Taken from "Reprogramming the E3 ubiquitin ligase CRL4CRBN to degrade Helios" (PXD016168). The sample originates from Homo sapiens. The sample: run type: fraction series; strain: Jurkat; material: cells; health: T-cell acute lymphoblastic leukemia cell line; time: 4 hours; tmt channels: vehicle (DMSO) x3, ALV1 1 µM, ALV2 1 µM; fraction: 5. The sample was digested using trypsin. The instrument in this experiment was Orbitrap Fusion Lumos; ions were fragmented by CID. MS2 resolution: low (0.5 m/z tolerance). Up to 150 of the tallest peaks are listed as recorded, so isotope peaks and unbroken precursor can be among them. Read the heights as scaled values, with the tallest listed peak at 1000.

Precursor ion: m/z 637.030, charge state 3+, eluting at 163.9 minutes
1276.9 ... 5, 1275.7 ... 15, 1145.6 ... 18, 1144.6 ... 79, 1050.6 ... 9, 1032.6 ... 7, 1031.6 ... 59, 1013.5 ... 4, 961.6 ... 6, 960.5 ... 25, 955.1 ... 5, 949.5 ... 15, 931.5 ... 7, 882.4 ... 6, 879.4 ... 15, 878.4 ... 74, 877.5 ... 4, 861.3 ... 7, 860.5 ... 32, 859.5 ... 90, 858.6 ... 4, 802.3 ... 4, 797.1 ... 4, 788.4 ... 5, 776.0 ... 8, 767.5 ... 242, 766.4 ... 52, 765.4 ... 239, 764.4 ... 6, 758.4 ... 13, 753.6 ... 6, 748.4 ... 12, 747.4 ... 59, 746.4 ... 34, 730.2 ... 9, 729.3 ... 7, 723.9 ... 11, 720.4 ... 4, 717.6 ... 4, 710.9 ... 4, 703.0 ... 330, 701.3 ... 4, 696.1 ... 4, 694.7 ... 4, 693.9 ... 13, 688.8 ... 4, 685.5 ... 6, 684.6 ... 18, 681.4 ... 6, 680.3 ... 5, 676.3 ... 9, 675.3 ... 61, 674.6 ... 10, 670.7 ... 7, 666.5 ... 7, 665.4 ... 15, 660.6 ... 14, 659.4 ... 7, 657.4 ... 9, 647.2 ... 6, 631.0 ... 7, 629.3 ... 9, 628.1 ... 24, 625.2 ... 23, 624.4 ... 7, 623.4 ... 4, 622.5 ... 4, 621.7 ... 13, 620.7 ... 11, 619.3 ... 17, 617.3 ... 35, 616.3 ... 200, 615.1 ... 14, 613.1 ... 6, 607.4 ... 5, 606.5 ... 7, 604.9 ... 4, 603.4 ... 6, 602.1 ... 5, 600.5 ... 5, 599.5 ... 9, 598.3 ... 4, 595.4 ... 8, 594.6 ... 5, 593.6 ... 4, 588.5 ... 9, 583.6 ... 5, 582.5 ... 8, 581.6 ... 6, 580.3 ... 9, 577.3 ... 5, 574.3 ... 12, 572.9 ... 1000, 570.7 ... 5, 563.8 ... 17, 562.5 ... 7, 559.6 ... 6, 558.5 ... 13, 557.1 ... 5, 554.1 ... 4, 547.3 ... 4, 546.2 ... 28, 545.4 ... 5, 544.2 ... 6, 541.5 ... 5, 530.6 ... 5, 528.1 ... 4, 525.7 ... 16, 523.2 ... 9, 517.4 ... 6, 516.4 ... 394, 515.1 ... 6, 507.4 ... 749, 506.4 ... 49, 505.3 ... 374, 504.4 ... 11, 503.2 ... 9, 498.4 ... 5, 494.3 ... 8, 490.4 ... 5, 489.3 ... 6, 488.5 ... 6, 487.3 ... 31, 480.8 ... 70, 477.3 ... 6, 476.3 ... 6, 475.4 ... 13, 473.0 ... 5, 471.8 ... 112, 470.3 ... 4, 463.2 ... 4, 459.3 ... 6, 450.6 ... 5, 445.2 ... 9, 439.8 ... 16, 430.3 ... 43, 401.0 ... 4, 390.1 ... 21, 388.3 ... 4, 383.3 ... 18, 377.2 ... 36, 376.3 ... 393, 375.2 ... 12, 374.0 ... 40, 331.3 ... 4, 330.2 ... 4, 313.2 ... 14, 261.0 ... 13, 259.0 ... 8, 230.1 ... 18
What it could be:
* [TMT6plex]-GTSSIAITALMEEK[TMT6plex] [near certain]
Mods: a TMT 6/10/11-plex tag on the N-terminus and a TMT 6/10/11-plex tag on K14
Calculated mass: 1908.0644 Da
Share of listed intensity explained: 82%
Backbone bonds with an ion: 8 of 13
Protein match: E3 ubiquitin-protein ligase RBBP6 (RBBP6, Q7Z6E9)
Taxon: Homo sapiens
Order taken from the database: G1-I5, M11-E12
Assigned peaks: 572.9: b10(2+); 507.4: b9-H2O(2+); 516.4: b9(2+); 376.3: y1; 505.3: y2; 703.0: b12(2+); 767.5: b13(2+); 765.4: y4; 616.3: y3-H2O; 471.8: b8-H2O(2+); 859.5: b7; 1144.6: b10; 878.4: y5; 480.8: b8(2+); 675.3: b5; 747.4: y4-H2O; 1031.6: b9; 766.4: y4 M+1; 506.4: y2 M+1; 430.3: b7(2+); 377.2: y1 M+1; 746.4: b6; 487.3: y2-H2O; 960.5: b8; 1145.6: b10 M+1; 879.4: y5 M+1; 748.4: y4-H2O M+1; 676.3: b5 M+1; 1032.6: b9 M+1; 961.6: b8 M+1; 488.5: y2-H2O M+1